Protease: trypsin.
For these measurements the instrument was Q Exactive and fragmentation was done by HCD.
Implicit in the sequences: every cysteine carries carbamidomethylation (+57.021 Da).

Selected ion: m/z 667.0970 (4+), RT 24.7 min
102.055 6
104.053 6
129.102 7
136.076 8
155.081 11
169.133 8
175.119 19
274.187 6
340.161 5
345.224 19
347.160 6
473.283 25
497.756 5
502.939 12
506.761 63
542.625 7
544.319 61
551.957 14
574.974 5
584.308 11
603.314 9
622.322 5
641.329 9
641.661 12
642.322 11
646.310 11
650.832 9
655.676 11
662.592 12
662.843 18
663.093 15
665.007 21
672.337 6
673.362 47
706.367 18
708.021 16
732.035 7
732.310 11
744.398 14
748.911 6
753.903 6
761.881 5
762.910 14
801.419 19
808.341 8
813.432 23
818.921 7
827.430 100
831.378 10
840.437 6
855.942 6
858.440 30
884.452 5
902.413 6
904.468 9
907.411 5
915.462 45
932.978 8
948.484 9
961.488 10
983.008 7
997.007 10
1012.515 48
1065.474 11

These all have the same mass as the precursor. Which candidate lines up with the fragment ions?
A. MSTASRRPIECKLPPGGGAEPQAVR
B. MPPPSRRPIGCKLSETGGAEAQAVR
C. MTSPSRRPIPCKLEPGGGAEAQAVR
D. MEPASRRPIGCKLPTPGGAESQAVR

Best fit: C

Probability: 99%
Ions assigned:
827.43	b(14)++
506.76	y(11)++
544.32	y(5)
1012.52	y(11)
673.36	y(6)
915.46	y(10)
858.44	y(9)
473.28	y(4)
665.01	b(19)+++
345.22	y(3)
175.12	y(1)
801.42	y(8)
706.37	b(12)++
662.84	p-NH3++++
708.02	b(20)+++
663.09	p-NH3++++ isotope
762.91	b(13)++
551.96	b(14)+++
744.40	y(7)
641.66	b(18)+++ isotope
662.59	p-H2O++++
584.31	b(15)+++
642.32	b(11)++
155.08	int PG
997.01	b(19)++
961.49	b(18)++
603.31	b(16)+++
641.33	b(18)+++
904.47	b(16)++
932.98	b(17)++
818.92	b(14)-NH3++
274.19	y(2)
102.06	imm(E)
753.90	b(13)-H2O++
840.44	y(9)-H2O
104.05	imm(M)
340.16	int PGGGA
622.32	b(17)+++
497.76	y(11)-H2O++